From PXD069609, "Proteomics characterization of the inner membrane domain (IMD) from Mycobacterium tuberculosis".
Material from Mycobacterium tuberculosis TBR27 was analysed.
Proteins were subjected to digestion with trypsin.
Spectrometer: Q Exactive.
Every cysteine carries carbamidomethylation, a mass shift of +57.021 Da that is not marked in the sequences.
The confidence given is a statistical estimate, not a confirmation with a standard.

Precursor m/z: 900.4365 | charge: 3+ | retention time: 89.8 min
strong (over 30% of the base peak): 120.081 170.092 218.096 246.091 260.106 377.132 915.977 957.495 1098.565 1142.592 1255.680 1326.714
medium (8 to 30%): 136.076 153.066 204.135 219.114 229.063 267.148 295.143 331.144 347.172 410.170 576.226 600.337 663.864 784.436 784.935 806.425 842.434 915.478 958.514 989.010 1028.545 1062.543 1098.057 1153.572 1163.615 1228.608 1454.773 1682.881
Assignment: NMMQAFFFDLQAINAGGSRPEGIGK
P(correct): 99%
Also possible: n/a
Error: -4.4 ppm
Matched intensity: 77%
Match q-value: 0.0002
Protein: Fatty acid oxidation complex subunit alpha (fadJ, A0A045IX35)
Protein positions: 298-322
Protein's organism: Mycobacterium tuberculosis
Fragment annotation: b2 (246.091), a2 (218.096), y12 (1142.592), y14 (1326.714), b3 (377.132), y13 (1255.680), F immonium (120.081), internal MQ (260.106), y21 2+ 13C (1098.565), y18 2+ 13C (915.977), y20 2+ (1062.543), y11 (1028.545), internal MQA (331.144), internal FFD (410.170), y18 2+ (915.478), y19 2+ (989.010), y15 (1454.773), internal FF-CO (267.148), b2-NH3 (229.063), y22-NH3 2+ (1153.572), y21 2+ (1098.057), b5 (576.226), y2 (204.135), y17 (1682.881), internal AF (219.114), internal QAF (347.172), y16 2+ (784.436), y14 2+ (663.864), y6 (600.337), internal FF (295.143)